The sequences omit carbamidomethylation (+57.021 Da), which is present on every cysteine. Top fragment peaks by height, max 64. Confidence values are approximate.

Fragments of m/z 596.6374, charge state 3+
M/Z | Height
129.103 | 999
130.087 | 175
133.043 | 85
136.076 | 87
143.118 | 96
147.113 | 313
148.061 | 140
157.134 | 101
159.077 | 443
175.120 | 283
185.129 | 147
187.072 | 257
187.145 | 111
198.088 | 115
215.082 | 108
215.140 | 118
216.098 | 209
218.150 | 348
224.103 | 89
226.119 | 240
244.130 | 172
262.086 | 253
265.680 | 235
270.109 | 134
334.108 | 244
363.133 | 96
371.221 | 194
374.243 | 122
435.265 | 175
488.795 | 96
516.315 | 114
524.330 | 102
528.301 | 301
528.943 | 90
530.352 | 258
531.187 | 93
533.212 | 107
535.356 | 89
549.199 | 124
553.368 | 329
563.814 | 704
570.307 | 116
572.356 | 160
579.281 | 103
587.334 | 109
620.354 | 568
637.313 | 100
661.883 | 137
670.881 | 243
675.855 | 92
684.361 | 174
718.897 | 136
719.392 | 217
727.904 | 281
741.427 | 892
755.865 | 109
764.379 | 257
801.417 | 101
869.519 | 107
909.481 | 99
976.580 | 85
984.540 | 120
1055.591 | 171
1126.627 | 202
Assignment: DAM[Oxidation]NTLAADKPQAAGVAK
Assignment confidence: 99%
PTMs: oxidation on M3; Theoretical neutral mass: 1786.8883 Da; Precursor error: +1.1 ppm; Matched intensity: 72%; Bonds covered: 13 of 17; Protein match: Extrinsic protein in photosystem II (Esi_0099_0089, D8LUC2); Position in protein: 157-174; Organism: Ectocarpus siliculosus; Neutral mass: 1786.890 Da; Residues whose order the peaks leave open: D1-A2, P11-Q12, G15-V16
Peak labels: 129.103 (y1-H2O), 130.087 (y1-NH3), 147.113 (y1), 157.134 (internal LA-CO), 159.077 (a2), 185.129 (internal LA), 187.072 (b2), 187.145 (internal TL-CO), 198.088 (internal NT-H2O), 215.140 (internal TL), 216.098 (internal NT), 218.150 (y2), 226.119 (internal PQ), 244.130 (internal DK), 262.086 (internal M[Oxidation]N), 270.109 (b3-CH4SO), 334.108 (b3), 363.133 (internal M[Oxidation]NT), 371.221 (y8^2), 374.243 (y4), 435.265 (y9^2), 516.315 (y6), 528.301 (y11^2), 531.187 (b5-H2O), 549.199 (b5), 563.814 (y12^2), 620.354 (y13^2), 661.883 (y14-H2O^2), 670.881 (y14^2), 718.897 (y15-H2O^2), 719.392 (y15-NH3^2), 727.904 (y15^2), 741.427 (y8), 801.417 (y16^2), 869.519 (y9), 984.540 (y10), 1055.591 (y11), 1126.627 (y12)

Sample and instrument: The sample material stems from Ectocarpus siliculosus. Experimental condition: strain: Ec32; material: histones from isolated nuclei; extract: acid-extracted histones, SDS-PAGE gel band, protease digest. Proteins were proteolysed with trypsin. Mass spectrometer: Q Exactive HF-X. Fragmentation method: HCD.